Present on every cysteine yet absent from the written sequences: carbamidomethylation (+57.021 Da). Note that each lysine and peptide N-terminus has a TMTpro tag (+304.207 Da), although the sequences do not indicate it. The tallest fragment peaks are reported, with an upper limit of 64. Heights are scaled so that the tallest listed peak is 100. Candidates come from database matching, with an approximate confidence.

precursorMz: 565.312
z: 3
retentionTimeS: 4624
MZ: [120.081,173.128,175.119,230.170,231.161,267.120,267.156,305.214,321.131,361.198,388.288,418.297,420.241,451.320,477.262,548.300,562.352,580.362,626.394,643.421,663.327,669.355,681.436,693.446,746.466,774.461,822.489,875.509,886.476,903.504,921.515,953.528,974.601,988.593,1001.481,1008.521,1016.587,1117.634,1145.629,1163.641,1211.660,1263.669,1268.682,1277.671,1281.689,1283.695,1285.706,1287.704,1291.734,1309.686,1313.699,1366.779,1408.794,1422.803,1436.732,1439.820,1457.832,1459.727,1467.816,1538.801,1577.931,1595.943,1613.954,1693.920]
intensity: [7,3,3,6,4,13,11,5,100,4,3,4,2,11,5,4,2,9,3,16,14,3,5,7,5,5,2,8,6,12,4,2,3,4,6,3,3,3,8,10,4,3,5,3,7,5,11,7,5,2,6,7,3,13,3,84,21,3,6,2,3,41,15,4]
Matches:
1. RLS[+79.9663]MEIEK, probability 90%
2. S[+79.9663]RIMELEK, probability 10%
Modified residues: phosphorylation on S3 | Elemental formula: C58[13C]14H127N14[15N]4O23PS | Calculated monoisotopic mass: 1692.9131 Da | Bonds covered: 6 of 7 | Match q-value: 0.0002 | Species: Mus musculus | Observed mass: 1692.914 Da
Fragment annotation, taking the likeliest candidate:
mz,ion
451.320,y1 +K
580.362,y2 +E
693.446,y3 +I
822.489,y4 +E
953.528,y5 +M
231.161,b1^2 +R
1001.481,b5
562.352,y2-18
643.421,b3-98
774.461,b4-98
903.504,b5-98
1016.587,b6-98
1145.629,b7-98
1693.920,p
305.214,tag ion

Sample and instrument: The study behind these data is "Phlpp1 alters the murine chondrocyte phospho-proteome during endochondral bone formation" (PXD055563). Taxon: Mus musculus. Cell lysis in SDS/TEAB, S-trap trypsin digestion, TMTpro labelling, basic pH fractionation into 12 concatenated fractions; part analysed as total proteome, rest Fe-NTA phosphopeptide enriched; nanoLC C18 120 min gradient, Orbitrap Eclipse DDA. Experimental condition: material: chondrocytes; extract: phosphopeptide enriched (Fe-NTA); fraction: 11. The digest was prepared with trypsin.